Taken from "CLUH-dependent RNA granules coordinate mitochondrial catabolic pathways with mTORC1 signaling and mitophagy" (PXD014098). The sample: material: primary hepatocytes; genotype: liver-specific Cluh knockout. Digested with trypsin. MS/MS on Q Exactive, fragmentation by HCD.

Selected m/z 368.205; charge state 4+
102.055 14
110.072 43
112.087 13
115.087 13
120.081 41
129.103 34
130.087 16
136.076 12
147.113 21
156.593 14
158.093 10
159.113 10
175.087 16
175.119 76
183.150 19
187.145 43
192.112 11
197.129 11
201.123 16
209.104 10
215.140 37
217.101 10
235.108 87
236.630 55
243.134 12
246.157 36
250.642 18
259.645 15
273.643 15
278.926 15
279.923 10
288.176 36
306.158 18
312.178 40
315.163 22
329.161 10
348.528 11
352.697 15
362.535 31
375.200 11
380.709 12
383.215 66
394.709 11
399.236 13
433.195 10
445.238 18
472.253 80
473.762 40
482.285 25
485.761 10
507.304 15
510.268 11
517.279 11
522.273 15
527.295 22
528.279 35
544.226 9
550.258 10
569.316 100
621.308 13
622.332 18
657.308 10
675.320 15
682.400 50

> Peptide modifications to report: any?
Yes. Present: deamidation on Q2.

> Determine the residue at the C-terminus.
Residue: arginine (R).

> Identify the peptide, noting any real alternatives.
IQ[Deamidated]HGHTIISVAHR
Est. probability: 0.95

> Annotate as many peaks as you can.
175.119 is y1 | 312.178 is y2 | 156.593 is y2^2 | 383.215 is y3 | 192.112 is y3^2 | 482.285 is y4 | 569.316 is y5 | 682.400 is y6 | 243.134 is b2 | 675.320 is b6 | 394.709 is b7^2 | 158.093 is y1-17 | 657.308 is b6-18 | 329.161 is b6-18^2 | 485.761 is b9-18^2 | 215.140 is a2 | 433.195 is HGHT internal | 110.072 is imm. H | 112.087 is imm. R-17

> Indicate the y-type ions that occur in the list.
y1, y2, y3, y4, y5 and y6.

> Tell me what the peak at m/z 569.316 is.
The signal at m/z 569.316 is annotated y5: the last 5 residues (SVAHR), charge 1+.

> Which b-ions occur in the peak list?
b2, b6 and b7.